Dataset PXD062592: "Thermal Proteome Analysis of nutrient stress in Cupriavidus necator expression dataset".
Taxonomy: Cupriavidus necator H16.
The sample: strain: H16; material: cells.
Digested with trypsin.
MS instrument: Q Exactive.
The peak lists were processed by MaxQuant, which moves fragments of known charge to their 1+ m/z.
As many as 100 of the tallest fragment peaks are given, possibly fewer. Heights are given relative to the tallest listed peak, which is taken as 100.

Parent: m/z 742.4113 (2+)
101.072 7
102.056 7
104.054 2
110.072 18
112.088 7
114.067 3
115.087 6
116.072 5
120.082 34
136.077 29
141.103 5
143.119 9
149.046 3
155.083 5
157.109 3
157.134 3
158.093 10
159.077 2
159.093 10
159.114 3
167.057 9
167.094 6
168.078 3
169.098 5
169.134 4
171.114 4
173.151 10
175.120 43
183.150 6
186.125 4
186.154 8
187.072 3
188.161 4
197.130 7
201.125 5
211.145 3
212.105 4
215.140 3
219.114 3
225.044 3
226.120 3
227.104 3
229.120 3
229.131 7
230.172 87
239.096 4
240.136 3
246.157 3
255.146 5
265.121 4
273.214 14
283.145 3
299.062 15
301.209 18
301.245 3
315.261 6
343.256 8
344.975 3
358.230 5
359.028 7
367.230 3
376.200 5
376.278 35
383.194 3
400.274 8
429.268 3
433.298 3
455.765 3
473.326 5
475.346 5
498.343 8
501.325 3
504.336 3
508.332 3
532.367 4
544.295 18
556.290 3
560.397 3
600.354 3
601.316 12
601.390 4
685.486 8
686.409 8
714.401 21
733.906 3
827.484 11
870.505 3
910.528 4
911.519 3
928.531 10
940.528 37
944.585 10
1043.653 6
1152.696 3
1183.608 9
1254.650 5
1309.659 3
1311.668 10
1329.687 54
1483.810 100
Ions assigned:
| m/z | ion |
|---|---|
| 112.088 | immonium R-NH3 |
| 120.082 | immonium F |
| 136.077 | immonium Y |
| 157.109 | y1-H2O |
| 158.093 | y1-NH3 |
| 175.120 | y1 |
| 229.131 | y2-NH3 |
| 230.172 | tag ion |
| 246.157 | y2 |
| 273.214 | a1 |
| 301.209 | b1 |
| 358.230 | b2 |
| 376.200 | y3-NH3 |
| 429.268 | b3 |
| 544.295 | b4 |
| 556.290 | y4 |
| 601.316 | b5 |
| 686.409 | a6 |
| 714.401 | b6 |
| 733.906 | precursor-NH3++ |
| 827.484 | b7 |
| 910.528 | b8-H2O |
| 928.531 | b8 |
| 940.528 | y8 |
| 1183.608 | y11 |
| 1483.810 | precursor |
Possible identities:
1) (tmt)-AGADGILTYFAR (prob. 0.99)
Modified residues: a TMT 6/10/11-plex tag on the N-terminus; Chemical formula: C65[13C]4H107N16[15N]O19; Error: +3.2 ppm; Share of listed intensity explained: 53%; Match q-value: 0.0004; Protein match: Delta-aminolevulinic acid dehydratase (hemB, Q0K650); Location: 311-322; Stretches of unproven order: Y9-F10